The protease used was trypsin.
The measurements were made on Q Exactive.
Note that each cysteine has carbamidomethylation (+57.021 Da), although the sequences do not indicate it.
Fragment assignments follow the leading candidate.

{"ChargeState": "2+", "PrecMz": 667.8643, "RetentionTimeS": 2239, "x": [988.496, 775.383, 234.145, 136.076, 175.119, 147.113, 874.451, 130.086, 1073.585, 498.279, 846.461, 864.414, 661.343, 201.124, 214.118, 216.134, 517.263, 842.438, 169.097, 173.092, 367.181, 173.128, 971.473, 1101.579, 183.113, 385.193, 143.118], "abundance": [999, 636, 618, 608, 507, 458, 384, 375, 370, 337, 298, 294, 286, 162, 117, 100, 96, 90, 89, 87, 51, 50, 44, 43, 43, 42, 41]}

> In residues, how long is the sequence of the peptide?
Length: 11 residues.

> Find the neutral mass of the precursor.
1333.714 Da [(m/z − 1.00728) × 2].

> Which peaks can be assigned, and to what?
y_1 (147.113); y_2 (234.145); b_3 (385.193); b_4 (498.279); b_5 (661.343); b_6 (775.383); b_7 (874.451); b_8 (988.496); b_9 (1101.579); y_1-17 (130.086); y_2-18 (216.134); b_3-18 (367.181); b_8-17 (971.473); a_7 (846.461); a_9 (1073.585); int(IS-28) (173.128); int(IS-18) (183.113); int(IS) (201.124); int(NV) (214.118); imm Y (136.076)

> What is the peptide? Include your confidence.
RNNIYNVNISK
Estimated probability: 0.99
Alternative assignments: none in contention

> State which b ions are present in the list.
b3, b4, b5, b6, b7, b8 and b9.

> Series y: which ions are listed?
y1 and y2.

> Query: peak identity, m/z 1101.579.
m/z 1101.579 = b_9; the first 9 residues (RNNIYNVNI), charge 1+.